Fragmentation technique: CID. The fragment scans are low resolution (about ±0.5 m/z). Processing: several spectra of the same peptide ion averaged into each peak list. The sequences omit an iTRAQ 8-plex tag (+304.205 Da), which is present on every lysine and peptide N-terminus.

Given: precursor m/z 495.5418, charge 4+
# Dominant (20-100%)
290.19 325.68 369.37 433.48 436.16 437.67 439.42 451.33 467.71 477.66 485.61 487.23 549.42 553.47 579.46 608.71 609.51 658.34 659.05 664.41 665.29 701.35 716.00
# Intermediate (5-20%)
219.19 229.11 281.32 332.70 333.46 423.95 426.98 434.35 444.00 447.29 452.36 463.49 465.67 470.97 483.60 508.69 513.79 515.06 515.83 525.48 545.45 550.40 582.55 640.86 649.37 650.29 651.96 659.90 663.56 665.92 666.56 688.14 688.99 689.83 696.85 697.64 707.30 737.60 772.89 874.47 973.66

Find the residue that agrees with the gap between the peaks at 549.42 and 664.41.
The difference is 114.99, which corresponds to aspartate (D), residue mass 115.03.

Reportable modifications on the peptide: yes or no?
No, none to report.

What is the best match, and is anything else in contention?
MIDPIVNELAQK
Estimated probability: 0.99

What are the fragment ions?
y2++: 290.19
b1: 436.16
y1: 451.33
y1 isotope: 452.36
b6++: 487.23
b2: 549.42
b2 isotope: 550.40
y7++: 553.47
y2: 579.46
y9++: 658.34
b3: 664.41
y10++: 716.00
b5: 874.47
b6: 973.66

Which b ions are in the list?
b1, b2, b3, b5 and b6.